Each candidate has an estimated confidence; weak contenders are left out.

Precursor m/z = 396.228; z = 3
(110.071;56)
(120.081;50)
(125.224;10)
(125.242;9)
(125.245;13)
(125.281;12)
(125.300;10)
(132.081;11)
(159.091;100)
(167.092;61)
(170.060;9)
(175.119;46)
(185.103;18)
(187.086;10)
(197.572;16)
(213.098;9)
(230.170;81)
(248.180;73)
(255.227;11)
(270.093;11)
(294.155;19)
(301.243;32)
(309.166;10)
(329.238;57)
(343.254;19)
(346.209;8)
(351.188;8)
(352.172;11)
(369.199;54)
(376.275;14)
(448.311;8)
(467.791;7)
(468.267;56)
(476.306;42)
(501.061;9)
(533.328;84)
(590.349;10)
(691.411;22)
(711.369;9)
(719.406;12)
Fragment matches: 159.091 [immonium W]; 533.328 [b3]; 230.170 [cleaved tag]; 329.238 [b1]; 468.267 [y3]; 110.071 [immonium H]; 369.199 [y2]; 120.081 [immonium F]; 175.119 [y1]; 476.306 [b2]; 301.243 [a1]; 691.411 [a4]; 294.155 [int(VH[Carbamidomethyl])]; 185.103 [y2 2+]; 719.406 [b4]; 352.172 [y2-NH3]; 711.369 [y5]; 448.311 [a2]; 351.188 [y2-H2O]
Suggested sequence: [TMT6plex]-VFGWVH[Carbamidomethyl]R
Confidence in the match: 0.90
Not ruled out: n/a
Theoretical neutral mass: 1185.6610 Da | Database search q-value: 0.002 | Organism: Gadus morhua | Precursor neutral mass: 1185.662 Da | Residues the ladder does not order: none

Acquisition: Biological source: Gadus morhua. Sample conditions: material: liver. Proteins were cut into peptides with trypsin. For these measurements the instrument was Q Exactive and fragmentation was done by HCD.